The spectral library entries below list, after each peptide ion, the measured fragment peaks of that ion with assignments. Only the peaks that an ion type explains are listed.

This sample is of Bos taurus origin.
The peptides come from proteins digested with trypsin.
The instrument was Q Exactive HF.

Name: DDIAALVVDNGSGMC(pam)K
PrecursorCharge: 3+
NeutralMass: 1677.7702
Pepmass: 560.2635
moz: [129.102, 130.086, 147.112, 203.065, 231.060, 256.165, 284.196, 321.158, 344.144, 355.234, 415.181, 486.217, 509.219, 596.257, 599.301, 653.272, 767.312, 865.317, 882.342, 981.408]
intensity: [62, 41, 36, 53, 45, 70, 51, 92, 55, 28, 28, 67, 54, 32, 64, 69, 44, 55, 100, 71]
assignment: ["y1-H2O", "y1-NH3", "y1", "a2", "b2", "int. IAA", "int. ALV", "y2", "b3", "int. AALV", "b4", "b5", "y4", "y5", "b6", "y6", "y7", "y8-NH3", "y8", "y9"]
ID confidence: very high